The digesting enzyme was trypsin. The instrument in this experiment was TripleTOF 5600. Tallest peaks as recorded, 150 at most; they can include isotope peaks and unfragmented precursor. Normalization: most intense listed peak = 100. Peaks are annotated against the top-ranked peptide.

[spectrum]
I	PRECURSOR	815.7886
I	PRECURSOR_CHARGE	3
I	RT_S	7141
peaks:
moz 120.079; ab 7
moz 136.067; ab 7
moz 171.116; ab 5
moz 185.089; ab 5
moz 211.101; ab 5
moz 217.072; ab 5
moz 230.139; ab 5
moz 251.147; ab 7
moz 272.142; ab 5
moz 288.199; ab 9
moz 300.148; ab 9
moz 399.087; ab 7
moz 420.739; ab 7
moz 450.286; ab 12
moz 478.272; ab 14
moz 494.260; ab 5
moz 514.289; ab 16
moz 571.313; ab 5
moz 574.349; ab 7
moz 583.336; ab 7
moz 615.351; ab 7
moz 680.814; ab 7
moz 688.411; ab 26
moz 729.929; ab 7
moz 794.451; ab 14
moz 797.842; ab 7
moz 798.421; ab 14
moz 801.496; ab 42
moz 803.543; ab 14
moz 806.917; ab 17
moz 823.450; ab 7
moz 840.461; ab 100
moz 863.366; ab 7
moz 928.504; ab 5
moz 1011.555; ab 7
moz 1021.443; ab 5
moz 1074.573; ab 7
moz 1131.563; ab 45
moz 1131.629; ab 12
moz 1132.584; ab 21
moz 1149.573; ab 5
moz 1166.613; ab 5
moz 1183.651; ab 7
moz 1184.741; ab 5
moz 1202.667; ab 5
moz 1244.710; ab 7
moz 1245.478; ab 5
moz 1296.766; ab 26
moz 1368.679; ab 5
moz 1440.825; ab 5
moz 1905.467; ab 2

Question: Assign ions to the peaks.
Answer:
m/z 120.079: Imm-F
m/z 251.147: b2
m/z 288.199: y2
m/z 420.739: y7²⁺
m/z 478.272: b4
m/z 494.260: y8²⁺
m/z 514.289: y4
m/z 615.351: y5
m/z 688.411: b6
m/z 729.929: b14²⁺
m/z 794.451: b15-H2O²⁺
m/z 801.496: b7
m/z 840.461: y7
m/z 1074.573: y9
m/z 1131.563: y10
m/z 1296.766: b12-H2O
m/z 1440.825: b14-H2O

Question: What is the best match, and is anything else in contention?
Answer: {"HLNLPILPTTTIGSFPQTPELR": "99%"}

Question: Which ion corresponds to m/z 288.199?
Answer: The identity of the m/z 288.199 peak is y2: the last 2 residues (LR), charge 1+.